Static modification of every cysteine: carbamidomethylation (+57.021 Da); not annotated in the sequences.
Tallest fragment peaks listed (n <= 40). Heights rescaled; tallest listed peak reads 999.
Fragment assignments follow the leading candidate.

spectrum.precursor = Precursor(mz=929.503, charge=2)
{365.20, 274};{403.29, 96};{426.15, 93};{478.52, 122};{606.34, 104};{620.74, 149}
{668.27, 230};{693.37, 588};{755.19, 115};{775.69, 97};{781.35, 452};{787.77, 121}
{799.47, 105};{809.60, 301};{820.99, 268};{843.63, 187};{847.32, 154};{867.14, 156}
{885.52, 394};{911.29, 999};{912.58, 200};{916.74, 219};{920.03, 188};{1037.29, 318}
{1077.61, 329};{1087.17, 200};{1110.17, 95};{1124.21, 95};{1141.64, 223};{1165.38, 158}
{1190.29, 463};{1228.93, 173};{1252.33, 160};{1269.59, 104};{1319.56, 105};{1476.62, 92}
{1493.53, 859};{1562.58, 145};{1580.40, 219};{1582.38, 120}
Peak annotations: 365.20 y3 or b3-H2O | 693.37 y6 | 820.99 y7 | 920.03 precursor-H2O^2 | 1037.29 b9 | 1165.38 b10 | 1252.33 b11 | 1476.62 b13-NH3 | 1493.53 b13 | 1562.58 b14-H2O | 1580.40 b14
Putative peptide: [Acetyl]-VLQGLEIELQSQLSMK
Chance of being right: 40%
Next best: something else, 60%
Neutral mass: 1856.991 Da

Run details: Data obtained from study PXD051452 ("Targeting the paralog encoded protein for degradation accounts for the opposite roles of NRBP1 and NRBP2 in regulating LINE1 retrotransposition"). The sample is from Homo sapiens. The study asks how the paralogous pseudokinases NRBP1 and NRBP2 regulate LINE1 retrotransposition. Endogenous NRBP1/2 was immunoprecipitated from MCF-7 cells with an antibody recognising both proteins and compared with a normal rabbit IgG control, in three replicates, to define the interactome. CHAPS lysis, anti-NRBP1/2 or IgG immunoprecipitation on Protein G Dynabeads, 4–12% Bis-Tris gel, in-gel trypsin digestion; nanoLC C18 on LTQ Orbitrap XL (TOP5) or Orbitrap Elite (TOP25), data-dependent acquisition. Recorded for this sample: strain: MCF-7; material: cells; extract: immunoprecipitate, in-gel trypsin digest. The digestion used trypsin. MS2 resolution: low (0.5 m/z tolerance).